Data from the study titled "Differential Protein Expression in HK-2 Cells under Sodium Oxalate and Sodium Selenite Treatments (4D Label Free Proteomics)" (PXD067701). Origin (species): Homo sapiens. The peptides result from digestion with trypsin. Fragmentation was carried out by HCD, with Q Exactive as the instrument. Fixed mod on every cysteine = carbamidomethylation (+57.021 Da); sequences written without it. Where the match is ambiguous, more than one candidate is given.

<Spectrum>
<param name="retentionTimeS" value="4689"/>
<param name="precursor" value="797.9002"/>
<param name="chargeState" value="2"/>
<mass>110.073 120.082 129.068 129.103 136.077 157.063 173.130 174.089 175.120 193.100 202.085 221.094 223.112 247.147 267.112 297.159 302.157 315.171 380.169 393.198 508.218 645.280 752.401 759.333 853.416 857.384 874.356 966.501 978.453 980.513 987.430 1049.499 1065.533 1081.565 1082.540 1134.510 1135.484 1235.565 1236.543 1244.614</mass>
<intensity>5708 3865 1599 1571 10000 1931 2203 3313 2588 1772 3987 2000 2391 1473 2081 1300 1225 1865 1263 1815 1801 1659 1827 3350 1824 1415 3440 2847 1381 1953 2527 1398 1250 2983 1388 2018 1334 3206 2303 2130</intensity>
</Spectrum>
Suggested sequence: EQASNVLSDISEFR - toss-up, 40%; alternatively GGSCGLPLMNSFNLK - long shot, 10%
More than one peptide fits the precursor and some of the fragments.
Measured neutral mass: 1593.786 Da
Peak assignments, assuming the first:
- 120.082: Imm-F
- 175.120: y1
- 853.416: y7
- 966.501: y8